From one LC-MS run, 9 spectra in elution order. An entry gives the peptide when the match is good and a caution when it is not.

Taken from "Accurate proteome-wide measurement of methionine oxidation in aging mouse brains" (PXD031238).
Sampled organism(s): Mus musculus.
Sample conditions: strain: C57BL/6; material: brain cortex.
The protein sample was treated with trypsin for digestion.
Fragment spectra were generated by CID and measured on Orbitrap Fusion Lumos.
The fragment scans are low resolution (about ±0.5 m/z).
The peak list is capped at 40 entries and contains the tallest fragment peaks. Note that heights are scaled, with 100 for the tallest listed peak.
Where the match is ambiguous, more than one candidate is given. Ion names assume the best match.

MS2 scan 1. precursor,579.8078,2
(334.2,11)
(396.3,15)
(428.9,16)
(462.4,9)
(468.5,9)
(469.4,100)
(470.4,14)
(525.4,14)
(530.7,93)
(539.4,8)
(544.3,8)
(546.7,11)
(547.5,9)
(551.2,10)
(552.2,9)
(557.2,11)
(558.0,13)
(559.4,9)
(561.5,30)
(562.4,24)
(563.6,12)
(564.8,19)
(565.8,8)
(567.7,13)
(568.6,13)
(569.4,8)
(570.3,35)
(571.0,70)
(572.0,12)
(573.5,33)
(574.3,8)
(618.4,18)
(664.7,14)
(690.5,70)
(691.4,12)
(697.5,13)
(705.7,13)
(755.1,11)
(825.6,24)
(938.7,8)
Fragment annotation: y4 = 469.4 | y6 +LD = 697.5 | y7 +Q = 825.6 | y8 +L = 938.7 | b5 = 573.5 | y4 M+1 = 470.4 | b5 M+1 = 574.3
Best hit: M(ox)ALQLDPPQK with an M+2 precursor, 0.99
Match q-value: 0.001

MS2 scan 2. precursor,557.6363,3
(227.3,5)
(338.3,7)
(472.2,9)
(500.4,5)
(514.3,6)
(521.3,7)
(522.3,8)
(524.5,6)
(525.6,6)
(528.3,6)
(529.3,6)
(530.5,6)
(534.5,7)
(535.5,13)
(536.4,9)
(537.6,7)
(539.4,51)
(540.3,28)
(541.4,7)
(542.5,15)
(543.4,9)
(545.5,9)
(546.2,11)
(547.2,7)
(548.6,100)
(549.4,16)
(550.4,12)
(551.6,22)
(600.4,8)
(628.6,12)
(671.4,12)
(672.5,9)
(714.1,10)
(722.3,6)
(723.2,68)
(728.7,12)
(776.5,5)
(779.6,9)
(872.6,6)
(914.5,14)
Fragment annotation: -
Best hit: no confident match

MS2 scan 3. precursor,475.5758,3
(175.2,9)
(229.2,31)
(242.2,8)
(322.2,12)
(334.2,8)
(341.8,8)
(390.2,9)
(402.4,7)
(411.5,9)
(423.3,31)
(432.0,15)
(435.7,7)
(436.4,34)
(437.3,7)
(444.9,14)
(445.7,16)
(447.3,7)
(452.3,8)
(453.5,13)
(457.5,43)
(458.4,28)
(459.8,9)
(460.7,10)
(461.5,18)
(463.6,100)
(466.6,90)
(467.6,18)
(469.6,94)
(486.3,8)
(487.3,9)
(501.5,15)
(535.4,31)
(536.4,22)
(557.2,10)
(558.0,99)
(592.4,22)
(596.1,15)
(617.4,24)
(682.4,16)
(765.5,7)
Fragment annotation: y1 +R = 175.2 | y2 +F = 322.2 | y3 +N = 436.4 | y4 +V = 535.4 | y5 +F = 682.4 | y5²⁺ = 341.8 | y9²⁺ = 592.4 | b2 +LK = 242.2 | b4 +EN(deam) = 486.3 | b7²⁺ +QEF = 445.7 | precursor-H2O³⁺ = 469.6 | y3 M+1 = 437.3
Best hit: LKEN(deam)QEFVNFR, 0.90
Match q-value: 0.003

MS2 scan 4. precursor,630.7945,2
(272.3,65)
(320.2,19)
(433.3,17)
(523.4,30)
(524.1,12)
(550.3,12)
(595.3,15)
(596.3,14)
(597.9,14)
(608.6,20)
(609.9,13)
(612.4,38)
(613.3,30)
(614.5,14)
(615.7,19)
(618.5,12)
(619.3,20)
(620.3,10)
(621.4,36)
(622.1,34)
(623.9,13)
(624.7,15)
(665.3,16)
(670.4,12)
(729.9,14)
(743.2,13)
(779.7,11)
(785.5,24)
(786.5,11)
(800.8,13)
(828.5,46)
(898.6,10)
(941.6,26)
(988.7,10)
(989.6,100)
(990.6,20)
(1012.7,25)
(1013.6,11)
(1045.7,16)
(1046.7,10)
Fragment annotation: y2 +PR = 272.3 | y4 +YD = 550.3 | y5 +D = 665.3 | y6 +Y = 828.5 | y7 +L = 941.6 | y8 +A = 1012.7 | y8 M+1 = 1013.6
Best hit: M(ox)VALYDYDPR with an M+2 precursor, 0.99
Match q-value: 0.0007

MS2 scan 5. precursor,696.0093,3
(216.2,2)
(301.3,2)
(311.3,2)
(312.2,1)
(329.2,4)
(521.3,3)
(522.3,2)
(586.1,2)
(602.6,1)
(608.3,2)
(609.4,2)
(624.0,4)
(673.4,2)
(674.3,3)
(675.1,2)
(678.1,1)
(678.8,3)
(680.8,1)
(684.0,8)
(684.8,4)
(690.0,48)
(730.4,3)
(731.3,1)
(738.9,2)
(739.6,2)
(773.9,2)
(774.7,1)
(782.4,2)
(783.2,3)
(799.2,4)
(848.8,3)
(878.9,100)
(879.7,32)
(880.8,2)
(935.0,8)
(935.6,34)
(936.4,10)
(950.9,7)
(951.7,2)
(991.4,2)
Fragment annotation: -
Best hit: unknown

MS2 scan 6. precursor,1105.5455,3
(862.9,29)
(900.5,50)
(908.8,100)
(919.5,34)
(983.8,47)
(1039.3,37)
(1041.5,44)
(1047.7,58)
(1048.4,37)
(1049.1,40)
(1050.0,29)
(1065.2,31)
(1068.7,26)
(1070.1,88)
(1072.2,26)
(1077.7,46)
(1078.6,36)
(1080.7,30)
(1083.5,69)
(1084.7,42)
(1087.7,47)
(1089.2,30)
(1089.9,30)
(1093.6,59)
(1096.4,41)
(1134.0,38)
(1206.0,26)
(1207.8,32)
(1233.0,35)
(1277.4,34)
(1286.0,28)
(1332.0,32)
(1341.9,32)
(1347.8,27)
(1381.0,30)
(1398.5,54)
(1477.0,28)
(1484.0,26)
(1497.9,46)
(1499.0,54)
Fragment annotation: -
Best hit: no confident match

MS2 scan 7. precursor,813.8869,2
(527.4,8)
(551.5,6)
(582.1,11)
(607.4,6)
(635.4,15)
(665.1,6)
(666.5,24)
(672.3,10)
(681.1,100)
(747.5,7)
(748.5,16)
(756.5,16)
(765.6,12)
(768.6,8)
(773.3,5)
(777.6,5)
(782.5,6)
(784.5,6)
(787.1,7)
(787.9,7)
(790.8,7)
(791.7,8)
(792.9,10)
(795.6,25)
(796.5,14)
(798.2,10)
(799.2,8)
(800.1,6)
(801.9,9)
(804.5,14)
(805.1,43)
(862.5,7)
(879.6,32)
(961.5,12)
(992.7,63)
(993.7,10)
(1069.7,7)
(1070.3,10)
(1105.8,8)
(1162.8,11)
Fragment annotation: y4 = 551.5 | y5 +D = 666.5 | y6 +V = 765.6 | y7 +N = 879.6 | y8 +L = 992.7 | y9 +I = 1105.8 | y10 +G = 1162.8 | y10²⁺ = 582.1 | y12²⁺ +PT = 681.1 | y13²⁺ +C[+47.9847] = 756.5 | b6 = 635.4 | b7 +L = 748.5 | b8 +N = 862.5 | b9 +V = 961.5 | a6 = 607.4 | precursor-H2O²⁺ = 805.1 | y8 M+1 = 993.7
Best hit: DC[+47.9847]PTGILNVDEFKK, 0.40

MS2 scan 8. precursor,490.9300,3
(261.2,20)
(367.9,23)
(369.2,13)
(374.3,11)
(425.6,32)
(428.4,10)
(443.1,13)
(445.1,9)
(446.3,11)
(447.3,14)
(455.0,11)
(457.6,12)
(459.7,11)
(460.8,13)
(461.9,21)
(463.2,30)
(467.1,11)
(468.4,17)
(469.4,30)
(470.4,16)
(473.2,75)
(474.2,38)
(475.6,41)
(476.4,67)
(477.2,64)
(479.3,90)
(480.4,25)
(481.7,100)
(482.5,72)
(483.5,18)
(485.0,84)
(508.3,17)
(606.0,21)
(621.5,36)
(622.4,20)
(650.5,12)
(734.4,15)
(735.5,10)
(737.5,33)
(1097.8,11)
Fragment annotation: y2 +NK = 261.2 | y3 +L = 374.3 | y4 +V = 473.2 | y8²⁺ = 481.7 | b5 = 508.3 | b6 +L = 621.5 | b7 +I = 734.4 | b7²⁺ = 367.9 | b8²⁺ +D = 425.6
Best hit: SGTYVLIDM(ox)VLNK with an M+2 precursor, 0.99
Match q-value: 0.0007

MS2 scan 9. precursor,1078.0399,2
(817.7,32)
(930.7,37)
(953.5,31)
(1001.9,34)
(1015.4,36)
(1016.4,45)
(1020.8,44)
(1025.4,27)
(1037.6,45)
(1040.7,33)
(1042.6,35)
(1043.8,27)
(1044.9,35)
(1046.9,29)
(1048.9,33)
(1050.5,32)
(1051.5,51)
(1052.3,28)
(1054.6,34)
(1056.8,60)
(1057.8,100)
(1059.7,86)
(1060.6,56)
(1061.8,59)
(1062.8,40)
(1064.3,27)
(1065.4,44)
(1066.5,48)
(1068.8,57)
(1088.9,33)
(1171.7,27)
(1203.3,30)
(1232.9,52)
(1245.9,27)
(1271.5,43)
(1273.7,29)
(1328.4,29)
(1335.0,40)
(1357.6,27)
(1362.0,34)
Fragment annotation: y8 = 817.7 | y9 +L = 930.7 | y10 +A = 1001.9 | y11 +S = 1088.9 | y13 +GS = 1232.9 | y14 +E = 1362.0
Best hit: M(ox)WVTFLEGSSALNALSLN(deam)GK, 0.50; M(ox)WVTFLEGSSALN(deam)ALSLNGK, 0.15
The site of the modification is ambiguous.